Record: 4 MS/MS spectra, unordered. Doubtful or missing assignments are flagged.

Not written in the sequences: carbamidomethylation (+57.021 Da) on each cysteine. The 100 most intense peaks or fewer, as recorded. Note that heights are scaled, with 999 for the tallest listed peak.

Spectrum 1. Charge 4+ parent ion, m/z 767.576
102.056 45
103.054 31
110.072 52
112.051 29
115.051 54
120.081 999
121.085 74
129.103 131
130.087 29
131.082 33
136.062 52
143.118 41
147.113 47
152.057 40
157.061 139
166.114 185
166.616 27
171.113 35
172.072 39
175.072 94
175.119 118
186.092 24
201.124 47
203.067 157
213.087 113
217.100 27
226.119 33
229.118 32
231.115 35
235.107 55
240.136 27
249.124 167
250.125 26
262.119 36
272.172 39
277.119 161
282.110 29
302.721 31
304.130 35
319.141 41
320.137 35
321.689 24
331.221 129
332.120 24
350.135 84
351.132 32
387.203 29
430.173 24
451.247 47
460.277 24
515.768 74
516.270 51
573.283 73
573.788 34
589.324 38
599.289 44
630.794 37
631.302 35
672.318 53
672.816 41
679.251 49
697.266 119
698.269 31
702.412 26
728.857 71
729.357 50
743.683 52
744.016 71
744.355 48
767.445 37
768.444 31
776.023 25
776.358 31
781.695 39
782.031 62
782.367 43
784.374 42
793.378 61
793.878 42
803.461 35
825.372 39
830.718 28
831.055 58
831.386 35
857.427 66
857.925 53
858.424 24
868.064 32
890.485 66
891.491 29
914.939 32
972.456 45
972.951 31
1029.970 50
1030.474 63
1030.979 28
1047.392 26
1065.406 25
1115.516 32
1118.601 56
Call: SDFEFNGLDDDKELT[Phospho]DDEATSPVDRR isolated at M+1
Posterior probability: 80%
Competing matches: SDFEFN[Deamidated]GLDDDKELT[Phospho]DDEATSPVDRR, 15%
Deamidation and a 13C precursor both add about 1 Da.
Ions assigned (top candidate):
102.056: Imm-E
120.081: Imm-F
121.085: Imm-F isotope
143.118: GL-CO internal
166.114: y2^2+
166.616: y2^2+ isotope
171.113: GL internal
172.072: NG internal
175.072: a2
175.119: y1
201.124: LD-CO internal
203.067: b2
229.118: LD internal
249.124: FE-CO internal
250.125: FE-CO internal isotope
262.119: FN internal
277.119: FE internal
319.141: FNG internal
321.689: y5^2+
331.221: y2
350.135: b3
351.132: b3 isotope
451.247: y8^2+
515.768: y9^2+
516.270: y9^2+ isotope
573.283: y10^2+
573.788: y10^2+ isotope
630.794: y11^2+
631.302: y11^2+ isotope
672.318: y12-H3PO4^2+
672.816: y12-H3PO4^2+ isotope
728.857: y13-H3PO4^2+
729.357: y13-H3PO4^2+ isotope
793.378: y14-H3PO4^2+
793.878: y14-H3PO4^2+ isotope
857.427: y15-H3PO4^2+
857.925: y15-H3PO4^2+ isotope
858.424: y15-H3PO4^2+ 2nd isotope
914.939: y16-H3PO4^2+
972.456: y17-H3PO4^2+
972.951: y17-H3PO4^2+ isotope
1029.970: y18-H3PO4^2+
1030.474: y18-H3PO4^2+ isotope
1030.979: y18-H3PO4^2+ 2nd isotope

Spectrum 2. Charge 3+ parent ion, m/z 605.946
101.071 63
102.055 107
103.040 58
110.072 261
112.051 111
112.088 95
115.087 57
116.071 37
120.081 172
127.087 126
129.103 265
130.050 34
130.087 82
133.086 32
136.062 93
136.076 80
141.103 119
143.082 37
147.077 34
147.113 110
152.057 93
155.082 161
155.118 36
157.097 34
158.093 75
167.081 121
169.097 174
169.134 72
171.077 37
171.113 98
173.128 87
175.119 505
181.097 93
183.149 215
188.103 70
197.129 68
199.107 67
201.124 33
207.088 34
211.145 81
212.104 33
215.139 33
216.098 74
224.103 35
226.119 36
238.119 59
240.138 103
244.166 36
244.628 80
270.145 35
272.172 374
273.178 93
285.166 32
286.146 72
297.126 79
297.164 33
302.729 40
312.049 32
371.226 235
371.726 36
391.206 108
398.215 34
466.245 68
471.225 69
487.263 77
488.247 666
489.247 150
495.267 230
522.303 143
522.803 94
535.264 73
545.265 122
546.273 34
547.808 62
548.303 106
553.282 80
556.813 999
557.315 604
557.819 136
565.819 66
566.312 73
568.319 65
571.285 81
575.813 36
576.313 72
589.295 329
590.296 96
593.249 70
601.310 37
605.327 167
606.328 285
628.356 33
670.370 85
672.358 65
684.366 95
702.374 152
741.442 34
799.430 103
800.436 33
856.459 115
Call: NTLHS[Phospho]PTEGPLTPSER
Posterior probability: 55%
Competing matches: NTLHSPT[Phospho]EGPLTPSER, 40%
The fragments leave the site open.
Ions assigned (top candidate):
102.055: Imm-E
110.072: Imm-H
112.088: Imm-R-NH3
158.093: y1-NH3
175.119: y1
188.103: a2
216.098: b2
244.628: y4^2+
286.146: y2-H2O
466.245: b4
471.225: y4-NH3
488.247: y4
489.247: y4 isotope
535.264: b5-H3PO4
571.285: y5-H2O
589.295: y5
590.296: y5 isotope
684.366: y6-H2O
702.374: y6
799.430: y7
800.436: y7 isotope
856.459: y8

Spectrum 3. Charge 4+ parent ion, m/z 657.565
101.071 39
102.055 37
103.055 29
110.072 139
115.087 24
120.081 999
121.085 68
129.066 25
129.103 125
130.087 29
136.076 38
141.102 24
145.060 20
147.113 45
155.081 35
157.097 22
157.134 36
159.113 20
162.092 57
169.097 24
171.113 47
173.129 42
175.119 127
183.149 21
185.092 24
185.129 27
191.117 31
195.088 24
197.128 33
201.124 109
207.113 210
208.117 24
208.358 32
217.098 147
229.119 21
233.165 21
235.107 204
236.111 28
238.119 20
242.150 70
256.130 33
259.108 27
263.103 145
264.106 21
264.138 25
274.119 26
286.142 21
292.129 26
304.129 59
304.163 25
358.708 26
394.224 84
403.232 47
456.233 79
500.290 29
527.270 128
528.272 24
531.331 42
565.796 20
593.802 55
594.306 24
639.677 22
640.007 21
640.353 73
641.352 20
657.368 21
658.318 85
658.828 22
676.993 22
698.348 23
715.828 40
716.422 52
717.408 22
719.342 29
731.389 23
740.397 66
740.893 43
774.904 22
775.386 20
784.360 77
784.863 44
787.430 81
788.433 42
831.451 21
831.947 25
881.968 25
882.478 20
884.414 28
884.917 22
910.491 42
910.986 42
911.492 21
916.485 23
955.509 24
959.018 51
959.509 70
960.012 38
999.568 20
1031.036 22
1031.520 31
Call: FSSFGSPGTLS[Phospho]PRPSSPAFLAGHSR
Posterior probability: 70%
Competing matches: FSSFGSPGTLSPRPSS[Phospho]PAFLAGHSR, 20%; FSSFGSPGTLSPRPS[Phospho]SPAFLAGHSR, 5%
The fragments leave the site open.
Ions assigned (top candidate):
101.071: AG-CO internal
110.072: Imm-H
120.081: Imm-F
121.085: Imm-F isotope
129.066: AG internal
141.102: PA-CO internal
145.060: GS internal
155.081: PG internal
157.097: SP-CO internal
157.134: LA-CO internal
169.097: PA internal
175.119: y1
185.092: SP internal
185.129: LA internal
195.088: GH internal
207.113: a2
208.117: a2 isotope
217.098: b2-H2O
235.107: b2
236.111: b2 isotope
238.119: PGT-H2O internal
242.150: LAG internal
256.130: PGT internal
264.138: y5^2+
274.119: SFG-H2O internal
292.129: SFG internal
304.129: b3-H2O
403.232: AFLA internal
456.233: y4
500.290: PAFLA internal
527.270: y5
528.272: y5 isotope
640.353: y6
641.352: y6 isotope
731.389: y14-H2O^2+
740.397: y14^2+
740.893: y14^2+ isotope
774.904: y15-H3PO4^2+
784.360: b15-H2O^2+
784.863: b15-H2O^2+ isotope
787.430: y7
788.433: y7 isotope
831.451: y16-H3PO4^2+
831.947: y16-H3PO4^2+ isotope
881.968: y17-H3PO4^2+
882.478: y17-H3PO4^2+ isotope
910.491: y18-H3PO4^2+
910.986: y18-H3PO4^2+ isotope
911.492: y18-H3PO4^2+ 2nd isotope
955.509: y9
959.018: y19-H3PO4^2+
959.509: y19-H3PO4^2+ isotope
960.012: y19-H3PO4^2+ 2nd isotope
1031.036: y21-H3PO4^2+
1031.520: y21-H3PO4^2+ isotope

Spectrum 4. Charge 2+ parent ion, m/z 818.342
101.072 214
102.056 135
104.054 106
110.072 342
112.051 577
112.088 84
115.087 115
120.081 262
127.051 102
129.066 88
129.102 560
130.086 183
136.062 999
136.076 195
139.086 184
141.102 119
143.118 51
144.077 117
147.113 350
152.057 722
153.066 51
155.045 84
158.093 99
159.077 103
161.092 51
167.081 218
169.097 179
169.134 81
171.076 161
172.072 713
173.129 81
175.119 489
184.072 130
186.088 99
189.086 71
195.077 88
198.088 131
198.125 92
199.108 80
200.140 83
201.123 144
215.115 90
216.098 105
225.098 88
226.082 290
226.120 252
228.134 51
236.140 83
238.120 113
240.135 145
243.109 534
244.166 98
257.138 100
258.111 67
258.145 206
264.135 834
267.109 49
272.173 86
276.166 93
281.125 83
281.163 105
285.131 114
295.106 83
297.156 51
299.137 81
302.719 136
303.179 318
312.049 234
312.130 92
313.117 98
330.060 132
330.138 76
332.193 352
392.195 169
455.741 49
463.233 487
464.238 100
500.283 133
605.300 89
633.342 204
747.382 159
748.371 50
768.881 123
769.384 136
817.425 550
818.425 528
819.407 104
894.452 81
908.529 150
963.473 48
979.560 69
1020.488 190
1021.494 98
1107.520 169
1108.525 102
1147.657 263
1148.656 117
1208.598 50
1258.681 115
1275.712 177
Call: NGASTSGS[Phospho]FNGIMGQK
Posterior probability: 90%
Competing matches: NGASTS[Phospho]GSFNGIMGQK, 10%
The fragments leave the site open.
Ions assigned (top candidate):
101.072: Imm-Q
104.054: Imm-M
120.081: Imm-F
129.102: y1-H2O
130.086: y1-NH3
144.077: a2
147.113: y1
155.045: b2-NH3
172.072: b2
198.088: GAS-H2O internal
215.115: a3
216.098: GAS internal
225.098: b3-H2O
226.082: b3-NH3
243.109: b3
258.145: y2-NH3
312.130: b4-H2O
313.117: b4-NH3
330.138: b4
332.193: y3
463.233: y4
464.238: y4 isotope
633.342: y6
747.382: y7
894.452: y8
963.473: y9-H3PO4
1020.488: y10-H3PO4
1021.494: y10-H3PO4 isotope
1107.520: y11-H3PO4
1108.525: y11-H3PO4 isotope

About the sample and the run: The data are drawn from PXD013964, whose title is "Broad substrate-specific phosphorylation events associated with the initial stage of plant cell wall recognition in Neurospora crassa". Taxon: Neurospora crassa. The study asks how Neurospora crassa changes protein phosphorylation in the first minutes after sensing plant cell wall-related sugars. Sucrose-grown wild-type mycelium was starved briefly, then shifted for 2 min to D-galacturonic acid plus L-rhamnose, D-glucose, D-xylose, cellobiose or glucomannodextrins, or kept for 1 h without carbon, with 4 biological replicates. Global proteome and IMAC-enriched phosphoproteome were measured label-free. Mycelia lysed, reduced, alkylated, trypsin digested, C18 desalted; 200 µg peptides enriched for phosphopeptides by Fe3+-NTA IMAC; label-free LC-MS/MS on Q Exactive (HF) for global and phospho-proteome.